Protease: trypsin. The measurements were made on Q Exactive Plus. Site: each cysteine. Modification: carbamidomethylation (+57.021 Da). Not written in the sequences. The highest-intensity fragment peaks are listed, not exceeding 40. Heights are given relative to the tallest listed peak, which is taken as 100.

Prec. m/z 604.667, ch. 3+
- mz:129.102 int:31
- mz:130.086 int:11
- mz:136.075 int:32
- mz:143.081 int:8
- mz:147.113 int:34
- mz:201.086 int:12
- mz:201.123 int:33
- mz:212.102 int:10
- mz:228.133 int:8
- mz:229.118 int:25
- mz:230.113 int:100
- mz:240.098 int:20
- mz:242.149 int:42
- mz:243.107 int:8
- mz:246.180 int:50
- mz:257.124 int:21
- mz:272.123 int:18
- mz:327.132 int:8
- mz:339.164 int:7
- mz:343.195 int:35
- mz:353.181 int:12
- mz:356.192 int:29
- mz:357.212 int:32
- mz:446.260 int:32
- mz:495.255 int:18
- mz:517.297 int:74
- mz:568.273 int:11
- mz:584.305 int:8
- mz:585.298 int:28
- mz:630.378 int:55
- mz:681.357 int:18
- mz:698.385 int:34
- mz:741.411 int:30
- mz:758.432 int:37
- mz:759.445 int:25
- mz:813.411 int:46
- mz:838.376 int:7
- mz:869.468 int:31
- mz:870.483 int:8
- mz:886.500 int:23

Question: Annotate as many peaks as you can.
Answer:
mz,ion
147.113,y1
246.180,y2
446.260,y4
517.297,y5
630.378,y6
758.432,y7
886.500,y8
230.113,b2
343.195,b3
585.298,b5
698.385,b6
813.411,b7
129.102,y1-H2O
130.086,y1-NH3
357.212,y3-H2O
741.411,y7-NH3
869.468,y8-NH3
212.102,b2-H2O
568.273,b5-NH3
681.357,b6-NH3
143.081,internal AA
201.086,internal AE
201.123,internal ID-CO
228.133,internal NI
229.118,internal ID
242.149,internal QI
243.107,internal QN
257.124,internal QQ
272.123,internal AAE
356.192,internal IQN

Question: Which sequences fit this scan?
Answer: TQIQNIDIQQLAAEVK (prob. 99%)

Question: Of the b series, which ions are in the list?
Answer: b2, b3, b5, b6 and b7.

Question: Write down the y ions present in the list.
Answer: y1, y2, y4, y5, y6, y7 and y8.